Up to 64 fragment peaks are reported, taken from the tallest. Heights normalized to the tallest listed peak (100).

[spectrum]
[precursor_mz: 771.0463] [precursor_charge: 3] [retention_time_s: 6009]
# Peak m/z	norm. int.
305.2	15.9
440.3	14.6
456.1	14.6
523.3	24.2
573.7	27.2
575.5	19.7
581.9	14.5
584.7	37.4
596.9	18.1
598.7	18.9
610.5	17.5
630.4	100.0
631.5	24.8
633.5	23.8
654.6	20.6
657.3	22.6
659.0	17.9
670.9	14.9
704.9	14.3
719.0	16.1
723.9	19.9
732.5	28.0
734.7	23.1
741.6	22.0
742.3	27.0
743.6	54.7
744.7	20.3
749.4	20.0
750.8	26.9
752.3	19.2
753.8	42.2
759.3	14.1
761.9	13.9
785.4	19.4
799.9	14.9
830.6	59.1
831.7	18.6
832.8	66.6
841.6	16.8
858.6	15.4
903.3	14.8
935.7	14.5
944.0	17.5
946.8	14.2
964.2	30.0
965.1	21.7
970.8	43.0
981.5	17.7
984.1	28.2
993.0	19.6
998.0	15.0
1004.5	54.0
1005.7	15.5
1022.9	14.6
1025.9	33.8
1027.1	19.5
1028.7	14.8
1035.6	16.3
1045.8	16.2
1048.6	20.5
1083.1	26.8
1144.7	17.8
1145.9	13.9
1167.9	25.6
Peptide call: NFAQEALGDVVYC(+71.04)SLPEVGTK
Posterior probability: 0.99
Close rivals: n/a
Chemical formula: C102H159N25O34S; Mass error: -1.4 ppm; Share of listed intensity explained: 39%; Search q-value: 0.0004; Source protein: Glycine cleavage system H protein, mitochondrial (GCSH, P23434); Position in protein: 73-93; Organism: Homo sapiens; Observed mass: 2310.117 Da; Cleavage: one end was not made by the enzyme
Peak labels: 630.4 -> y6, 832.8 -> b15-H2O++, 830.6 -> y8, 743.6 -> y7, 1004.5 -> y9 or b18++, 584.7 -> y10++, 1025.9 -> y19++, 1083.1 -> b20++, 631.5 -> y6 13C, 523.3 -> b10++, 654.6 -> b12++, 744.7 -> y7 13C, 831.7 -> y8 13C, 1144.7 -> b11, 841.6 -> b15++, 305.2 -> y3 or a3, 1145.9 -> b11 13C

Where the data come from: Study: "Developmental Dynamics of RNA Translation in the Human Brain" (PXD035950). The sample is from Homo sapiens. Sample details: material: neurons. The enzyme used for digestion was trypsin. Instrument: LTQ Orbitrap Velos; fragmentation: CID. Low-resolution MS/MS; allow 0.5 m/z on fragment masses.